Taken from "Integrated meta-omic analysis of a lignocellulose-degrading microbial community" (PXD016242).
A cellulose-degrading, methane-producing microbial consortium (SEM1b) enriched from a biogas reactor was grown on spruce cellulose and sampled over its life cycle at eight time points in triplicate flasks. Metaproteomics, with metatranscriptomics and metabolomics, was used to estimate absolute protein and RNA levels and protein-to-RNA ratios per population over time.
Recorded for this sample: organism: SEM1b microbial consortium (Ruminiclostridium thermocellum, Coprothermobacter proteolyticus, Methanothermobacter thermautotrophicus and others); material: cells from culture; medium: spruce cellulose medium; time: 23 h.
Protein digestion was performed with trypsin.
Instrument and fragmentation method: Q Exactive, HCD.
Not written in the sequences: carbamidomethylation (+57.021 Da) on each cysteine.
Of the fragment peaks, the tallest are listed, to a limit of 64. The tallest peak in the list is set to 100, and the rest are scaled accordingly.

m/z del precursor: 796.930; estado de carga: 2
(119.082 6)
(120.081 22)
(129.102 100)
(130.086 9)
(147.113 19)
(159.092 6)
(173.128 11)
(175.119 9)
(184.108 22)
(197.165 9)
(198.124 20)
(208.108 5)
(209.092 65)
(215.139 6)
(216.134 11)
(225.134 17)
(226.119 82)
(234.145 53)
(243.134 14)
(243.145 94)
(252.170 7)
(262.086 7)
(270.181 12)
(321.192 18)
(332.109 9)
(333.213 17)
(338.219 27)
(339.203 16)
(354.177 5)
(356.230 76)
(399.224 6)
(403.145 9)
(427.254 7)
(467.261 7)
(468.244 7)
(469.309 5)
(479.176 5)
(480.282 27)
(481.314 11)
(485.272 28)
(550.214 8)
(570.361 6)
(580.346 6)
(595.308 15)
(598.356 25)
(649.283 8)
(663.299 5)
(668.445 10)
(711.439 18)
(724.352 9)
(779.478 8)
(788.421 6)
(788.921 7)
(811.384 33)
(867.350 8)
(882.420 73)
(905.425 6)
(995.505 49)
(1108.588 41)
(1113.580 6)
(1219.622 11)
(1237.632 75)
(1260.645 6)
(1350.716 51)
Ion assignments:
  147.11 y1
  234.15 y2
  333.21 y3
  480.28 y4
  595.31 y5
  724.35 y6
  811.38 y7
  882.42 y8
  995.51 y9
  1108.59 y10
  1237.63 y11
  1350.72 y12
  243.15 b2
  356.23 b3
  485.27 b4
  598.36 b5
  711.44 b6
  1113.58 b10
  1260.65 b11
  129.10 y1-H2O
  130.09 y1-NH3
  216.13 y2-H2O
  1219.62 y11-H2O
  225.13 b2-H2O
  226.12 b2-NH3
  338.22 b3-H2O
  339.20 b3-NH3
  467.26 b4-H2O
  468.24 b4-NH3
  580.35 b5-H2O
  570.36 a5
  788.42 precursor-NH3^2
  215.14 int. IE-CO
  243.13 int. IE
  332.11 int. SEN(+0.98)
  403.15 int. ASEN(+0.98)
  427.25 int. ELIA
  479.18 int. SEN(+0.98)F
  120.08 imm. F
  788.92 precursor-NH3^2+i
Best candidate: NKIELIASEN(+0.98)FVSK (confidence 99%)
PTMs: deamidation on N10
Molecular formula: C71H117N17O24
Calculated monoisotopic mass: 1591.8457 Da
Intensity explained: 80%
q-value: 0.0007
Source protein: Serine hydroxymethyltransferase (glyA, A3DEB1)
Location: 27-40
Observed mass: 1591.845 Da